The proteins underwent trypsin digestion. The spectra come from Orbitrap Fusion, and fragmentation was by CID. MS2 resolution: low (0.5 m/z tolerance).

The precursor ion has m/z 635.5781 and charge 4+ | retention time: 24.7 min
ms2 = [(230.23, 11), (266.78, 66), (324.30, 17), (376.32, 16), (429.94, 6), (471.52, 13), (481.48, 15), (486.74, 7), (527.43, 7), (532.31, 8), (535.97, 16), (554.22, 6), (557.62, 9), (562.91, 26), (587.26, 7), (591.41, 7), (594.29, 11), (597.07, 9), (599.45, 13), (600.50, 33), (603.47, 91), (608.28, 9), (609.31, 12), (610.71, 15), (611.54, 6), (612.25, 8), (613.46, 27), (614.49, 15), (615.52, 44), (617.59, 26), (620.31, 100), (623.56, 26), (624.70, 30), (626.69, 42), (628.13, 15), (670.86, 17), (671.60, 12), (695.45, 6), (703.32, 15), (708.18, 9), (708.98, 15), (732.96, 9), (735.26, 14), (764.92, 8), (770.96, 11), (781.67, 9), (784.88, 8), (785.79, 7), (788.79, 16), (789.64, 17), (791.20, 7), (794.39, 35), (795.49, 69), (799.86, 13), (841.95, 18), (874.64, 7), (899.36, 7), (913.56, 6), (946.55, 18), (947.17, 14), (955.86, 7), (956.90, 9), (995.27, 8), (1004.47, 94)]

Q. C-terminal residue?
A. Residue: arginine (R).

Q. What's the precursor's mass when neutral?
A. M = (m/z − 1.00728) × 4 = 2538.283 Da.

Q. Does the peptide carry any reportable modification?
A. Yes, the peptide has a TMT 6/10/11-plex tag on the N-terminus and a TMT 6/10/11-plex tag on K17.

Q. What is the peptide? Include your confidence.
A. [+229.1629]-LLAREEEESESSTSDDK[+229.1629]R (prob. 0.99)

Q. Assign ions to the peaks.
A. 266.78 [y2^2] | 324.30 [y3^2] | 471.52 [b6^2] | 527.43 [b3] | 532.31 [y2] | 535.97 [b7^2] | 562.91 [y8^2] | 600.50 [b8^2] | 670.86 [y10^2] | 695.45 [y16^3] | 735.26 [y11^2] | 795.49 [b12^2] | 799.86 [y12^2] | 913.56 [a6] | 947.17 [b15^2] | 1004.47 [b16^2]

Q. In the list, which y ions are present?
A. y2, y3, y8, y10, y11, y12 and y16.

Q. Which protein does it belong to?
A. Transcription termination factor 4, mitochondrial (MTERF4, Q7Z6M4), residues 319 to 336.

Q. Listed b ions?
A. b3, b6, b7, b8, b12, b15 and b16.

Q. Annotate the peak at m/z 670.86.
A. The signal at m/z 670.86 is annotated y10^2: the last 10 residues (SESSTSDDKR), charge 2+.